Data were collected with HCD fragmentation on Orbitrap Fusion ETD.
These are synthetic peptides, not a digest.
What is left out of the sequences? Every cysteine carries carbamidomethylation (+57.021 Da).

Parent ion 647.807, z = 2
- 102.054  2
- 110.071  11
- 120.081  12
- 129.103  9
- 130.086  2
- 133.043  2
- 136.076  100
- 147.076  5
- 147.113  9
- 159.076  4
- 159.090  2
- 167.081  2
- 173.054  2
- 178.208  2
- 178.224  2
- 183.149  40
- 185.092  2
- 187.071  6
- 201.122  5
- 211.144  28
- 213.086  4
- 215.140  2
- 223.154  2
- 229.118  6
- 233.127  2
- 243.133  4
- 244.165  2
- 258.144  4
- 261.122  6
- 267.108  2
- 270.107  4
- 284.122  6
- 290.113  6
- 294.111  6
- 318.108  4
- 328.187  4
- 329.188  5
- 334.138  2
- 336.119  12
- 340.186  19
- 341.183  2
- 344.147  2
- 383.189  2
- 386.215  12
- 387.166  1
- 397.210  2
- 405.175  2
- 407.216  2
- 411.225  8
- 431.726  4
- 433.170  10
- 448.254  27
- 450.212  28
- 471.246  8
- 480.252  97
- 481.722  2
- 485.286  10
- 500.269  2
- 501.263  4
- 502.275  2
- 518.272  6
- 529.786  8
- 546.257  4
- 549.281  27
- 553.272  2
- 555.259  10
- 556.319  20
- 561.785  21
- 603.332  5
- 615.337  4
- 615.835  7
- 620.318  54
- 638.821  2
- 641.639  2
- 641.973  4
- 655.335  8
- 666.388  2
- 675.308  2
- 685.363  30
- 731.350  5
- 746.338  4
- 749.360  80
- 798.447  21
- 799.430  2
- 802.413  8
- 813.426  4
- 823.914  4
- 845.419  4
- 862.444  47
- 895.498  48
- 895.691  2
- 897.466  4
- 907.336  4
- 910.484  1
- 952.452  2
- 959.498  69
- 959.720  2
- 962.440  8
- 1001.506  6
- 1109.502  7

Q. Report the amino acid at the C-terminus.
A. Q, glutamine.

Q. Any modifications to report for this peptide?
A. Yes. Modification entry: oxidation on M10.

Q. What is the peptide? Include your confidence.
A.
1) GDYPLEAVRM(+15.99)Q 99%

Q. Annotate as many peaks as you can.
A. 102.054 immonium E | 136.076 immonium Y | 147.076 y_1 | 173.054 b_2 | 183.149 int(PL-28) | 211.144 int(PL) | 215.140 int(LE-28) | 233.127 int(YP-28) | 243.133 int(LE) | 261.122 int(YP) | 294.111 y_2 | 318.108 b_3-18 | 336.119 b_3 | 340.186 int(PLE) | 341.183 int(PLE) M+1 | 386.215 y_3-64 | 405.175 a_4 | 411.225 int(PLEA) | 431.726 y_7(2+) | 433.170 b_4 | 448.254 y_8-64(2+) | 450.212 y_3 | 471.246 y_8-18(2+) | 480.252 y_8(2+) | 485.286 y_4-64 | 529.786 y_9-64(2+) | 546.257 b_5 | 549.281 y_4 | 553.272 y_9-17(2+) | 556.319 y_5-64 | 561.785 y_9(2+) | 620.318 y_5 | 666.388 int(PLEAVR) | 685.363 y_6-64 | 731.350 y_6-18 | 746.338 b_7 | 749.360 y_6 | 798.447 y_7-64 | 862.444 y_7 | 895.498 y_8-64 | 959.498 y_8 | 1001.506 b_9

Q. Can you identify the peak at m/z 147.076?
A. The ion y_1 gives the peak at m/z 147.076; it corresponds to the last residue (Q), charge 1+.

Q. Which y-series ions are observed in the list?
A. y1, y2, y3, y4, y5, y6, y7, y8 and y9.

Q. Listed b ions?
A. b2, b3, b4, b5, b7 and b9.